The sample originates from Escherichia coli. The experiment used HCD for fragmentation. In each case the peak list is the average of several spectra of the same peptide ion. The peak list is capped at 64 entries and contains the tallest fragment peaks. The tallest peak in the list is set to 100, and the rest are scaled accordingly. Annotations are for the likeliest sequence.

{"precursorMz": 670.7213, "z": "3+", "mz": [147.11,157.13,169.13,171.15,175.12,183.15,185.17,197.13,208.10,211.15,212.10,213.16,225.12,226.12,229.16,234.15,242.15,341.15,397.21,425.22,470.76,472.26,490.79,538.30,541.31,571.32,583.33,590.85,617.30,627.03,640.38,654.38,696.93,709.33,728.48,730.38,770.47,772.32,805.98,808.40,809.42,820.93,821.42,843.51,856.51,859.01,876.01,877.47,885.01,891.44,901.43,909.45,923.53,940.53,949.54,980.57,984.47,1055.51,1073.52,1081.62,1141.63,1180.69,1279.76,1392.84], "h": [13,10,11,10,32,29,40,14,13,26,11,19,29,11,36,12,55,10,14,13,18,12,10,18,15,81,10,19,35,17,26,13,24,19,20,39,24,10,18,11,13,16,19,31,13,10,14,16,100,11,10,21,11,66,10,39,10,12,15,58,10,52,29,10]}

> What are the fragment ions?
175.12 y1, 728.48 y6, 843.51 y7, 980.57 y8, 490.79 y8(2+), 1081.62 y9, 541.31 y9(2+), 1180.69 y10, 590.85 y10(2+), 1279.76 y11, 640.38 y11(2+), 1392.84 y12, 696.93 y12(2+), 770.47 y13(2+), 805.98 y14(2+), 856.51 y15(2+), 885.01 y16(2+), 242.15 b2, 876.01 y16-H2O(2+), 940.53 y17-NH3(2+), 225.12 b2-NH3, 185.17 LV-CO internal, 213.16 LV internal

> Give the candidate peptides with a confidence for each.
LQGTAFLVVTHDLQLAKR (99%)

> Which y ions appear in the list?
y1, y6, y7, y8, y9, y10, y11, y12, y13, y14, y15 and y16.

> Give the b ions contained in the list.
b2.